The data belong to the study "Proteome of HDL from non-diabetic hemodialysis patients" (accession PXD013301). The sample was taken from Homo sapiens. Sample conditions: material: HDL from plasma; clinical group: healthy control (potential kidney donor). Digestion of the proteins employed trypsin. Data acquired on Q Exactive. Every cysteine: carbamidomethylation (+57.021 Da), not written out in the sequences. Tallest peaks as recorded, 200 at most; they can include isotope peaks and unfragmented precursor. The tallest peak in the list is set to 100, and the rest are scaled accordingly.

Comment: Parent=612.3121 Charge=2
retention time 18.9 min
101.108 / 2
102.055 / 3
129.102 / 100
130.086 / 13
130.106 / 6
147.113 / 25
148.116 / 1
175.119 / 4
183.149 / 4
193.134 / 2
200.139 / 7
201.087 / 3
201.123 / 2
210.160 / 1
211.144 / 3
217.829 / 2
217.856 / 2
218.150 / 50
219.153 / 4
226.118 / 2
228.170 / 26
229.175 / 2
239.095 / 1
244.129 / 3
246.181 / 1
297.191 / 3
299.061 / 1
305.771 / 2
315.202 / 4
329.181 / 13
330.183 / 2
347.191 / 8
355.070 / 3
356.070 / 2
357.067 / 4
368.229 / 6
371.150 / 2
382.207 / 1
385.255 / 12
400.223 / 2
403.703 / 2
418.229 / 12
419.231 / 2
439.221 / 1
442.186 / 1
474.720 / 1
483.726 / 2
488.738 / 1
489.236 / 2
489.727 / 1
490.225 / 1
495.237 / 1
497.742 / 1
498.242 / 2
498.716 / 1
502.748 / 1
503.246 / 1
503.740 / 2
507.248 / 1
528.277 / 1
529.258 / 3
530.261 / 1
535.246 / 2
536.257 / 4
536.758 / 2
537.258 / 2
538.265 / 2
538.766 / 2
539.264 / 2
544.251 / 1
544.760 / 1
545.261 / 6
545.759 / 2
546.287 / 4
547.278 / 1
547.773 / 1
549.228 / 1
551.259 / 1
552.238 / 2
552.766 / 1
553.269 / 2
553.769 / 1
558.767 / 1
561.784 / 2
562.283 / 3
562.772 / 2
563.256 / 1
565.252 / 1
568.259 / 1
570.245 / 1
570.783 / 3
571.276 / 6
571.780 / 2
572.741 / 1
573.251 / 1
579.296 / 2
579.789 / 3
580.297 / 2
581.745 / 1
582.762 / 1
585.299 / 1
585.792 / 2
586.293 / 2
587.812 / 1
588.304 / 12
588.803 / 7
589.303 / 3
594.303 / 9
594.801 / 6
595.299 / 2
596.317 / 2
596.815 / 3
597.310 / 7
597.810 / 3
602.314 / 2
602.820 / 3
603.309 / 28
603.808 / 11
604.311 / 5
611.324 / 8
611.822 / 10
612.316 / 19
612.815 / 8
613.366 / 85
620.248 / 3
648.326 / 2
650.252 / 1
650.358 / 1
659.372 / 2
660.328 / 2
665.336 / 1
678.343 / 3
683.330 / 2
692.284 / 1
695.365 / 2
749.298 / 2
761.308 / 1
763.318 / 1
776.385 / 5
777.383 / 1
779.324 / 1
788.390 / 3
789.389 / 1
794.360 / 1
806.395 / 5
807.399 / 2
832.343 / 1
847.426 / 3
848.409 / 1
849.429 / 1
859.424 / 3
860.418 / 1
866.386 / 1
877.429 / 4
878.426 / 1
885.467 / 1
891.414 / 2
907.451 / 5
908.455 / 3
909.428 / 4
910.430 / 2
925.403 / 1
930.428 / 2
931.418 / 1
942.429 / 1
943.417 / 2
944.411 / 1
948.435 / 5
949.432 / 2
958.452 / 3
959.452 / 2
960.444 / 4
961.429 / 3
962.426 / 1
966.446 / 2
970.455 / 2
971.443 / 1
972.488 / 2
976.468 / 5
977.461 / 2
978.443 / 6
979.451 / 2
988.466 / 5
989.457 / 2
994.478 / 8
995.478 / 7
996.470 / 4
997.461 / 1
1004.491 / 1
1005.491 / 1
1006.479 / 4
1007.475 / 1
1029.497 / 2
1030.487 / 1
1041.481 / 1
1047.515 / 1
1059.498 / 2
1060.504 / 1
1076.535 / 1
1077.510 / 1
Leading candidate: VKSPELQAEAK with an aluminium ion in place of three protons (+23.958 Da) (unlocalised)
Confidence in the match: high
Competing matches: n/a
Protein match: Apolipoprotein A-II (APOA2, P02652)
Protein's organism: Homo sapiens
Neutral mass: 1222.610 Da
Fragment matches:
- imm(K), 101.11
- imm(E), 102.06
- y1-H2O, 129.10
- y1-NH3, 130.09
- y1-H2O isotope, 130.11
- y1, 147.11
- y1 isotope, 148.12
- y2-H2O, 200.14
- int AE, 201.09
- y2-NH3, 201.12
- b2-H2O, 210.16
- b2-NH3, 211.14
- y2, 218.15
- y2 isotope, 219.15
- b2, 228.17
- b2 isotope, 229.18
- b3-H2O, 297.19
- b3, 315.20
- y3-H2O, 329.18
- y3-H2O isotope, 330.18
- y3, 347.19
- y4-H2O, 400.22
- b7++, 403.70
- y4, 418.23
- y4 isotope, 419.23
- b8++, 439.22
- y9-H2O++, 489.73
- y9-H2O++ isotope, 490.23
- b9++, 503.74
- y5-H2O, 528.28
- y5-NH3, 529.26
- y5-NH3 isotope, 530.26
- a5, 537.26
- y5, 546.29
- b5, 565.25
- prec-H2O++, 603.31
- prec-H2O++ isotope, 603.81
- prec-H2O++ 2nd isotope, 604.31
- prec++, 612.32
- prec++ isotope, 612.82
- y6, 659.37
- b6-H2O, 660.33
- b6, 678.34
- int PE[+23.9581]LQAE, 692.28
- b7-H2O, 788.39
- b7-H2O isotope, 789.39
- y7-H2O, 794.36
- b7, 806.40
- b7 isotope, 807.40
- b8-H2O, 859.42
- b8, 877.43
- b8 isotope, 878.43
- y8-H2O, 891.41
- y8, 909.43
- y8 isotope, 910.43
- y9-H2O, 978.44
- y9-H2O isotope, 979.45
- b9-H2O, 988.47
- b9-NH3, 989.46
- b9, 1006.48
- b9 isotope, 1007.48
- b10-H2O, 1059.50
- b10-H2O isotope, 1060.50
- b10, 1077.51